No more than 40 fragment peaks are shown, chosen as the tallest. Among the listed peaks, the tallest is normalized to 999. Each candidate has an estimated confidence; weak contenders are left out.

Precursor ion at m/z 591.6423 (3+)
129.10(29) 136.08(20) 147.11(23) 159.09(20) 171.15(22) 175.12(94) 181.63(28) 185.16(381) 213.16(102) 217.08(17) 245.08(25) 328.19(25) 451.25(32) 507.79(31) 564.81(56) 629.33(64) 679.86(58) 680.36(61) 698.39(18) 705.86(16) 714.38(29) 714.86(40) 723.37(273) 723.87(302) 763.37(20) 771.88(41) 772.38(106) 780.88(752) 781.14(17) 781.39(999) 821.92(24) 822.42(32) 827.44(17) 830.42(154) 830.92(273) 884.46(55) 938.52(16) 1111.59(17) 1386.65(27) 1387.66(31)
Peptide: IVDSTENLGEVLRGDR
P(correct): 99%
Close rivals: -
PTMs: none
Calculated mass: 1771.9064 Da
Mass error: -0.8 ppm
Share of listed intensity explained: 91%
Backbone bonds with an ion: 9 of 15
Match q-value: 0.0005
Precursor neutral mass: 1771.905 Da
Stretches of unproven order: G9-D15
Fragment matches: 175.12 [y1], 185.16 [a2], 213.16 [b2], 328.19 [b3], 451.25 [y8^2+], 507.79 [y9^2+], 564.81 [y10^2+], 629.33 [y11^2+], 679.86 [y12^2+], 680.36 [y12^2+ iso1], 698.39 [y6-NH3], 714.86 [y13-NH3^2+], 723.37 [y13^2+], 723.87 [y13^2+ iso1], 771.88 [y14-H2O^2+], 772.38 [y14-NH3^2+], 780.88 [y14^2+], 781.39 [y14^2+ iso1], 827.44 [y7-NH3], 830.42 [y15^2+], 830.92 [y15^2+ iso1], 884.46 [y8-NH3], 1111.59 [y10-NH3]

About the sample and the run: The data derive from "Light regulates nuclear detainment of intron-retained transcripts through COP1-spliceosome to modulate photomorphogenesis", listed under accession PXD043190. In terms of species, the sample is from Arabidopsis thaliana. The study asks how light and the E3 ligase COP1 control intron retention and nuclear detainment of intron-retained transcripts through the spliceosome during Arabidopsis seedling photomorphogenesis. For this proteomics part, tagged dominant cop1-6 suppressor proteins (DCS1–DCS6) were immunoprecipitated from overexpression lines, and co-purified proteins were identified to define the DCS interactomes and their links to the spliceosome. Experimental condition: genotype: DCS3 overexpression (HA tag); treatment: immunoprecipitation bait DCS3 (HA tag). Digestion of the proteins employed trypsin. Acquired on Orbitrap Fusion with HCD.